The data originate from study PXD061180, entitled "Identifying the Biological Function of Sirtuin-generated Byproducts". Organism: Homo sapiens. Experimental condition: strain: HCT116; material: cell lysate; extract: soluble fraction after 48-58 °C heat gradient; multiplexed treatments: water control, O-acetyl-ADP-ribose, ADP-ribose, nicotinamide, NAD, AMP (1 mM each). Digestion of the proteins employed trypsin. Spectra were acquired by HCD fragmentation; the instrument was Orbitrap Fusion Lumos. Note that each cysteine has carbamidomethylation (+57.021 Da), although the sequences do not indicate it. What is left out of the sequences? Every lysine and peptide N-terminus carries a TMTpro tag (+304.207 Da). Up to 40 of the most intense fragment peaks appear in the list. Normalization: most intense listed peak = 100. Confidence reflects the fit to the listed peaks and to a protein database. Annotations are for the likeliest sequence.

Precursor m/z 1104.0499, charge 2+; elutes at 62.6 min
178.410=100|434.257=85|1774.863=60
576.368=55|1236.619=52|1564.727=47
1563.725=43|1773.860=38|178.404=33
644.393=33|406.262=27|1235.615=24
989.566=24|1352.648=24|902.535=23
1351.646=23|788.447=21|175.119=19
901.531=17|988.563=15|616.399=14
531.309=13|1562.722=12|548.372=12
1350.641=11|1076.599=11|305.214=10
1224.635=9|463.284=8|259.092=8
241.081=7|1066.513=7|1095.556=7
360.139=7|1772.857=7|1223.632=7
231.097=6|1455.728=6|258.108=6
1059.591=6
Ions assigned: 175.119 -> y1; 406.262 -> a1; 434.257 -> b1; 531.309 -> b2; 616.399 -> a3; 644.393 -> b3; 1066.513 -> y8; 1095.556 -> precursor-NH3++; 1236.619 -> y10; 1351.646 -> y11; 1352.648 -> y11 isotope; 1563.725 -> y13; 1564.727 -> y13 isotope; 1773.860 -> y15; 1774.863 -> y15 isotope
Possible identities:
1. EPIPDDGIYWQAN[+0.9840]LDR: 45%
2. EPIPDDGIYWQ[+0.9840]ANLDR: 35%
The fragments leave the site open.